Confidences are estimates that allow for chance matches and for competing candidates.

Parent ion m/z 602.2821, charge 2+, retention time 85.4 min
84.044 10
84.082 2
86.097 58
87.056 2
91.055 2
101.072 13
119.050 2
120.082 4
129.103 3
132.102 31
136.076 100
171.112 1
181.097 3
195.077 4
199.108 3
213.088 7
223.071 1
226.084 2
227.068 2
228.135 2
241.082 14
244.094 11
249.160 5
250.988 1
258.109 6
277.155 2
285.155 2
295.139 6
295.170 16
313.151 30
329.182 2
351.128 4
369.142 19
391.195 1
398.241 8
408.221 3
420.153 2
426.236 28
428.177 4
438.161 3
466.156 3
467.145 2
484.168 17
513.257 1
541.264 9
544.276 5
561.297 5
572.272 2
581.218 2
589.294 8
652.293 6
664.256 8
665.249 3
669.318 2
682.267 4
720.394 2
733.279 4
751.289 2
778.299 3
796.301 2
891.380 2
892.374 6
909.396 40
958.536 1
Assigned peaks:
* 136.076 = Imm-Y
* 86.097 = Imm-L/I
* 909.396 = b8
* 132.102 = y1
* 313.151 = internal-PTN
* 426.236 = internal-PTNL
* 369.142 = b3
* 484.168 = b4
* 295.170 = y2
* 241.082 = b2
* 101.072 = Imm-Q
* 244.094 = internal-QD
* 84.044 = a1
* 664.256 = b6-H2O
* 589.294 = internal-PTNLY
* 213.088 = a2
* 258.109 = internal-EQ
* 295.139 = internal-PTN-H2O
* 892.374 = b8-NH3
* 682.267 = b6
* 428.177 = internal-DPTN
* 351.128 = b3-H2O
* 181.097 = internal-PT-H2O
* 199.108 = internal-PT
* 778.299 = b7-H2O
* 665.249 = b6-NH3
* 466.156 = b4-H2O
* 228.135 = internal-NL
* 891.380 = b8-H2O
* 720.394 = y6
* 329.182 = internal-TNL
* 796.301 = b7
* 87.056 = Imm-N
* 581.218 = b5
* 277.155 = y2-H2O
* 467.145 = b4-NH3
* 171.112 = internal-PT-CO
* 223.071 = b2-H2O
Ranking:
1. (pyro)-QEQDPTNLYI [0.99]
Mods: cyclisation to pyroglutamate on the N-terminus
Molecular formula: C53H78N12O20
Monoisotopic mass: 1202.5455 Da
Share of listed intensity explained: 85%
Backbone bonds with an ion: 8 of 9
Measured neutral mass: 1202.550 Da
Order not fixed by the main ion series: Q1-E2

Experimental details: The sample originates from Homo sapiens. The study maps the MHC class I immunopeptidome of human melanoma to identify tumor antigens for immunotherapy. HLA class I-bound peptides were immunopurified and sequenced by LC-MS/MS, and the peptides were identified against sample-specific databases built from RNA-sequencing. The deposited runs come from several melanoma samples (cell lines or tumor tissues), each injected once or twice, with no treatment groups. Sample preparation did not include digestion with a protease. Acquisition was done on orbitrap.